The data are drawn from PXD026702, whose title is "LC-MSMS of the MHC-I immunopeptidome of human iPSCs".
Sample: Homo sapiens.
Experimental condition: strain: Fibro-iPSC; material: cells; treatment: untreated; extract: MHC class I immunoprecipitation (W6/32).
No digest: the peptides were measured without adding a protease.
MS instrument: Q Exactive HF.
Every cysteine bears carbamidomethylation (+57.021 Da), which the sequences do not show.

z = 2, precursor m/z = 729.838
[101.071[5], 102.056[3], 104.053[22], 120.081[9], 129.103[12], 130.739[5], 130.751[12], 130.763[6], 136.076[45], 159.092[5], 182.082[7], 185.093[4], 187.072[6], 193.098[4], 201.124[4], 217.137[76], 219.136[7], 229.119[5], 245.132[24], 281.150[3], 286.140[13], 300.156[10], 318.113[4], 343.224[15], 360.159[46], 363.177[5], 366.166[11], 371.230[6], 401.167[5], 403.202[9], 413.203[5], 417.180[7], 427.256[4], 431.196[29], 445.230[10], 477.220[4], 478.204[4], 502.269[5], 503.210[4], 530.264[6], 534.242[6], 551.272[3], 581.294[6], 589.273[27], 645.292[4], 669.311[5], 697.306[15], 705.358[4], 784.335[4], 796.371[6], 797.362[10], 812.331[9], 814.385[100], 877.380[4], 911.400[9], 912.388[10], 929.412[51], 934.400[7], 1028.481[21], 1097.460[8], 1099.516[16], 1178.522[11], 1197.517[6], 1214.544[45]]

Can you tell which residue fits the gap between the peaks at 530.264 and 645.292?
The peaks are 115.028 apart, matching aspartate (D) with residue mass 115.027.

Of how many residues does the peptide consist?
Its length is 13 residues.

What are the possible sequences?
MLDAVDPQHNGYV
Conf.: secure, 99%

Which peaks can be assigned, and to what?
281.150,y2
589.273,y5
814.385,y7
929.412,y8
1028.481,y9
1099.516,y10
1214.544,y11
245.132,b2
360.159,b3
431.196,b4
530.264,b5
645.292,b6
1178.522,b11
797.362,y7-NH3
911.400,y8-H2O
912.388,y8-NH3
1197.517,y11-NH3
217.137,a2
403.202,a4
502.269,a5
187.072,internal DA
201.124,internal LD-CO
229.119,internal LD
286.140,internal DAV
300.156,internal LDA
363.177,internal PQH
401.167,internal DAVD
477.220,internal PQHN
478.204,internal DPQH
534.242,internal PQHNG
697.306,internal PQHNGY
101.071,immonium Q
104.053,immonium M
136.076,immonium Y

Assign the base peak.
That's y7 at m/z 814.385, in other words the last 7 residues (PQHNGYV), charge 1+.

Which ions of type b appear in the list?
b2, b3, b4, b5, b6 and b11.